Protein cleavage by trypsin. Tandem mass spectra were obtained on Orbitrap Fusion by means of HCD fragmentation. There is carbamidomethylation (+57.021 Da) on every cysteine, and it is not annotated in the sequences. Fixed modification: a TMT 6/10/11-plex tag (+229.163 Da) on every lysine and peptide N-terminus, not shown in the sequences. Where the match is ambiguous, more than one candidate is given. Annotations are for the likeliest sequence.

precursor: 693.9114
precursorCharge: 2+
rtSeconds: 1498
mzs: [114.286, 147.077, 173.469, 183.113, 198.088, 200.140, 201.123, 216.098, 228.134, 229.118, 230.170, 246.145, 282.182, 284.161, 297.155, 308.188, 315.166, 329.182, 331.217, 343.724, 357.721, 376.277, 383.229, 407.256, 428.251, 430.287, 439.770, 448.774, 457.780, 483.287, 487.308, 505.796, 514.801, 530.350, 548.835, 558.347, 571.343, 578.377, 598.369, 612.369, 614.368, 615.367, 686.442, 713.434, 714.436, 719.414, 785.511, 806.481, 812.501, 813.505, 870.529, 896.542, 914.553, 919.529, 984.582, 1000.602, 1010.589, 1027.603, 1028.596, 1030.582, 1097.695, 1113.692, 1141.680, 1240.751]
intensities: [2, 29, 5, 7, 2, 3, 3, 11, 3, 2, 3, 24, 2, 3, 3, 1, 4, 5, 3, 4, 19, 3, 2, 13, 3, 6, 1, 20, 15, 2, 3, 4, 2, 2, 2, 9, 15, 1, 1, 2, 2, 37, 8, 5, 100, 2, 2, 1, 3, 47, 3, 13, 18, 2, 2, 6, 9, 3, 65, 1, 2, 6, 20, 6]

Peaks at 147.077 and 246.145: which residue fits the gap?
For a gap of 99.068, the match is valine (V), with residue mass 99.068.

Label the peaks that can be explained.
{"y1": 147.077, "y2": 246.145, "b1": 331.217, "b2": 430.287, "b3": 487.308, "b4": 558.347, "b5": 615.367, "b6": 714.436, "b7": 813.505, "b8": 914.553, "b9": 1028.596, "b10": 1141.680, "b11": 1240.751, "y2-H2O": 228.134, "y2-NH3": 229.118, "b8-H2O": 896.542, "b9-H2O": 1010.589, "a4": 530.350, "a6": 686.442, "a7": 785.511, "a9": 1000.602, "a10": 1113.692, "internal VT-H2O": 183.113, "internal TN-H2O": 198.088, "internal VT": 201.123, "internal TN": 216.098, "internal VTN-H2O": 297.155, "internal VTN": 315.166, "internal TNI": 329.182, "internal VTNI": 428.251, "intact tag": 230.170}

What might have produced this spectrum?
TVGAGVVTNIVQ (99%)

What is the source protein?
Elongation factor Tu, chloroplastic (tufA, P17746), residues 407 to 418.